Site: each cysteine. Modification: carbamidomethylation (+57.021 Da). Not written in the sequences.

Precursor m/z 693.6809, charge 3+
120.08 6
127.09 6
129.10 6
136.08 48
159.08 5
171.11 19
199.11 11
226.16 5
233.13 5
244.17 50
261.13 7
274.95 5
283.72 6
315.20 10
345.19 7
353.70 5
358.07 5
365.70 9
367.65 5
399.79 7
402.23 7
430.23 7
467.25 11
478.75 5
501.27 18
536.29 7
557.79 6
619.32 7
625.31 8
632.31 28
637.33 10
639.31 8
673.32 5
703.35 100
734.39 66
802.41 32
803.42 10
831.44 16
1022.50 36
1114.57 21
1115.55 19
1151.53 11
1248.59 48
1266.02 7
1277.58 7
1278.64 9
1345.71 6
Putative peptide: TPFKYPPPEGYVAMADAPK
Posterior probability: 0.99
Modified residues: none; Precursor error: +1.2 ppm; Share of listed intensity explained: 80%; Neutral mass: 2078.021 Da; Order not shown by the fragments: T1-P2, F3-Y5, P18-K19
Fragment assignments:
y7 703.35
b6 734.39
y2 244.17
y12 1248.59
imm(Y) 136.08
y10 1022.50
y8 802.41
y6 632.31
b10 1114.57
a2 171.11
y5 501.27
b7 831.44
b2 199.11
y11 1151.53
y3 315.20
b5 637.33
b11^2 639.31
b5-H2O 619.32
internal-PFKY 536.29
internal-YP 261.13
y4 430.23
b10^2 557.79
imm(F) 120.08
y1-H2O 129.10
y13^2 673.32
internal-YP-CO 233.13
y2-H2O 226.16

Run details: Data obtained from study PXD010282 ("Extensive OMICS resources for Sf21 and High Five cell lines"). Organisms in this study: Spodoptera frugiperda and Trichoplusia ni. Experimental condition: strain: High Five; material: cells; extract: tryptic peptides, high pH reversed-phase prefractionated; method: MaxQuant Andromeda peak list, HCD FTMS. Protease used: trypsin. The peak lists were processed by MaxQuant, which moves fragments of known charge to their 1+ m/z.